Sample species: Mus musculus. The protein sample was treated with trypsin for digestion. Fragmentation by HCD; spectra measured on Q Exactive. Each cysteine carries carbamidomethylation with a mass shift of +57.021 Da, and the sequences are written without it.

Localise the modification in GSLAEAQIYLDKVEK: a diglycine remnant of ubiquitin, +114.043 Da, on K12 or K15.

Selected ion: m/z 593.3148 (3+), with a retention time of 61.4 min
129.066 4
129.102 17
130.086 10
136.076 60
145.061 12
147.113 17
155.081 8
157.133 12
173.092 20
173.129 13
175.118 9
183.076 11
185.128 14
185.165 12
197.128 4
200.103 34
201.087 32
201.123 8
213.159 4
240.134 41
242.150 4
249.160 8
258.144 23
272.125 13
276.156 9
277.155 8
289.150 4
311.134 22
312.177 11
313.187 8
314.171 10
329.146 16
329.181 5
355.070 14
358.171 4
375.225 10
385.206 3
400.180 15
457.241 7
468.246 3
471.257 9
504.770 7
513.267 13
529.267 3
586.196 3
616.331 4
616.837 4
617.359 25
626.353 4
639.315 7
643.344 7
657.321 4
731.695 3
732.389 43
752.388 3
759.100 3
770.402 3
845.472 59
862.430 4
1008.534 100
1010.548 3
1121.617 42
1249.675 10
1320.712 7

With the modification on K12 there is a fit to y1 at 147.113, y2 at 276.156 and y3 at 375.225; with it on K15 there is not. It is on K12, making the peptide GSLAEAQIYLDK(gg)VEK.

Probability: 0.99
Matched peaks: 129.102 is y1-H2O, 130.086 is y1-NH3, 136.076 is Imm-Y, 145.061 is b2, 147.113 is y1, 157.133 is int(LA-CO), 173.092 is int(AE-CO), 173.129 is int(SL-CO), 183.076 is int(AE-H2O), 185.128 is int(LA), 200.103 is int(AQ), 201.087 is int(AE), 201.123 is int(SL), 240.134 is b3-H2O, 242.150 is int(QI), 249.160 is int(IY-CO), 258.144 is b3, 272.125 is int(AEA), 276.156 is y2, 277.155 is int(IY), 311.134 is int(EAQ-H2O), 313.187 is int(AQI), 314.171 is int(LAE), 329.146 is int(EAQ), 329.181 is b4, 358.171 is int(DK(gg)), 375.225 is y3, 385.206 is int(LAEA), 400.180 is int(AEAQ), 457.241 is int(DK(gg)V), 471.257 is int(LDK(gg)), 504.770 is y7++, 529.267 is b6, 616.331 is y9-H2O++, 616.837 is y9-H2O++ iso1, 617.359 is y4, 639.315 is b7-H2O, 657.321 is b7, 732.389 is y5, 752.388 is b8-H2O, 770.402 is b8, 845.472 is y6, 1008.534 is y7, 1121.617 is y8, 1249.675 is y9, 1320.712 is y10